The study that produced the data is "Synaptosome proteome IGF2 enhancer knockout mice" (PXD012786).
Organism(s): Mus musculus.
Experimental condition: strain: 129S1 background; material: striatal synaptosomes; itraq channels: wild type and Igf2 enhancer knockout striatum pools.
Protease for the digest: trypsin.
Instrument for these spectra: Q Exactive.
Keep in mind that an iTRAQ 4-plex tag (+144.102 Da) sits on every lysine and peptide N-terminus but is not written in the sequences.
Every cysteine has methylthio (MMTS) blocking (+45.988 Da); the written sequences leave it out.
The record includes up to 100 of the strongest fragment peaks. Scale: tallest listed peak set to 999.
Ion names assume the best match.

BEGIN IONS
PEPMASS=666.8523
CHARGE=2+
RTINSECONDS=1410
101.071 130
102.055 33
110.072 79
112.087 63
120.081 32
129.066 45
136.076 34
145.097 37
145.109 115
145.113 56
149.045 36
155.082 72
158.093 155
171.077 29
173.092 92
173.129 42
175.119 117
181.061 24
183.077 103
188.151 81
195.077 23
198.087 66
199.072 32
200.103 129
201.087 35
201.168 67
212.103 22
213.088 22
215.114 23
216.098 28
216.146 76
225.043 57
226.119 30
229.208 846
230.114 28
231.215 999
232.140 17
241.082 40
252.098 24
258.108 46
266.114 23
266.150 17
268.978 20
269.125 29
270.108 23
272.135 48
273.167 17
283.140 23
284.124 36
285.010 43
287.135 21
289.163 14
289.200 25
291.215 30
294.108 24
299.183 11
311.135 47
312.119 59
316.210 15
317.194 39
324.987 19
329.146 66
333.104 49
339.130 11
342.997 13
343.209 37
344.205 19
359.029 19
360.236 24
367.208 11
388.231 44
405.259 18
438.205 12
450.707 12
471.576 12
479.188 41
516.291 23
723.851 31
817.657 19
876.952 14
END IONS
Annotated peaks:
| m/z | ion |
|---|---|
| 101.071 | imm. Q |
| 102.055 | imm. E |
| 112.087 | imm. R-NH3 |
| 145.109 | intact tag |
| 158.093 | y(1)-NH3+ |
| 175.119 | y(1)+ |
| 188.151 | a(1)+ |
| 215.114 | y(2)-NH3+ |
| 216.146 | b(1)+ |
| 232.140 | y(2)+ |
| 272.135 | y(3)-NH3+ |
| 289.163 | y(3)+ |
| 289.200 | a(2)+ |
| 299.183 | b(2)-H2O+ |
| 317.194 | b(2)+ |
| 360.236 | a(3)+ |
| 388.231 | b(3)+ |
| 516.291 | b(4)+ |
Candidate peptides:
  ATAQEAQSLGGR	90%
Molecular formula: C51[13C]3H93N18[15N]O20
Theoretical neutral mass: 1331.6915 Da
Matched intensity: 21%
Backbone bonds with an ion: 7 of 11
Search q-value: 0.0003
From protein: Dehydrogenase/reductase SDR family member 1 (Dhrs1, Q99L04)
Protein positions: 46-57
Species: Mus musculus
Measured neutral mass: 1331.690 Da